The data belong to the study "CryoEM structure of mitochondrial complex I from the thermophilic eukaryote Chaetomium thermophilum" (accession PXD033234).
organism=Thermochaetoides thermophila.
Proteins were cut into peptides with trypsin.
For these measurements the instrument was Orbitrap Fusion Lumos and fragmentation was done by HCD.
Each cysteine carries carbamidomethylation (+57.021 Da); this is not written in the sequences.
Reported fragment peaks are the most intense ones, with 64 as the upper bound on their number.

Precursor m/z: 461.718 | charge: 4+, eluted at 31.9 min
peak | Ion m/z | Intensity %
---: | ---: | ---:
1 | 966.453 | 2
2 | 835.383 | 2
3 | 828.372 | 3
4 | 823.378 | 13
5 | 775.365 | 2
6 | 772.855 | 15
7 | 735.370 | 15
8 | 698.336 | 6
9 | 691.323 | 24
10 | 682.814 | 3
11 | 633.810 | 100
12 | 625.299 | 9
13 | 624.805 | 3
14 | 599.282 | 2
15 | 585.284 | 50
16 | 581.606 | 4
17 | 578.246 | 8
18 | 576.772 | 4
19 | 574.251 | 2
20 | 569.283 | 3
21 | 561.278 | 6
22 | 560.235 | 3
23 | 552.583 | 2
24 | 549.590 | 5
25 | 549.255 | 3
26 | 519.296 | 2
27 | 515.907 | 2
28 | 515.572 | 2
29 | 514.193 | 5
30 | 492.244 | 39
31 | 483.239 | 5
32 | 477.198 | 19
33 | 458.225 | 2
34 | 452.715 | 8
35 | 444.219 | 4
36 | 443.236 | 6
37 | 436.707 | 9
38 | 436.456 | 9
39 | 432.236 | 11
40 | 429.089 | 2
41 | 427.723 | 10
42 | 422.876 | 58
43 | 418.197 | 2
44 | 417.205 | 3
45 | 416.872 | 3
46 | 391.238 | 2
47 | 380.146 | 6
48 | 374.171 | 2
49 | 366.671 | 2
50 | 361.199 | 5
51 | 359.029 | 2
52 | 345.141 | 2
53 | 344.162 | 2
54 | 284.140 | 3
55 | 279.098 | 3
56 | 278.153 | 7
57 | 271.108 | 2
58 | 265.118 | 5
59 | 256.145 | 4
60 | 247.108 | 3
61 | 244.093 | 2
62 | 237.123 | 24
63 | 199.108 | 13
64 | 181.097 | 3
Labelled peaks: 181.097: b2-18; 199.108: b2; 237.123: int TY-28; 247.108: int TY-18; 256.145: int PW-28; 265.118: int TY; 279.098: int YD; 284.140: int PW; 361.199: y2; 380.146: int TYD; 422.876: y9(3+); 427.723: y6(2+); 432.236: y3; 436.456: y13(4+); 436.707: y13(4+) isotope; 477.198: int PTYD; 483.239: y7-18(2+); 492.244: y7(2+); 515.572: y11(3+); 515.907: y11(3+) isotope; 549.255: y12(3+); 549.590: y12(3+) isotope; 560.235: b5-18; 561.278: y4; 569.283: int PWER; 574.251: int PTYDP; 576.772: y8-17(2+); 578.246: b5; 581.606: y13(3+); 585.284: y8(2+); 624.805: y9-18(2+); 625.299: y9-17(2+); 633.810: y9(2+); 682.814: y10-17(2+); 691.323: y10(2+); 698.336: y5; 772.855: y11(2+); 823.378: y12(2+); 835.383: int PWERHE; 966.453: y7-17
Top candidate: TPTYDPWERHEAWR
Certainty: very strong, 99%
Mods: none; Formula: C84H114N24O24; Matched intensity: 85%; Cleavages seen: 12 of 13; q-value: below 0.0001; From protein: Uncharacterized protein (CTHT_0025810, G0S681); Species: Chaetomium thermophilum; Precursor neutral mass: 1842.843 Da; Order not fixed by the main ion series: W13-R14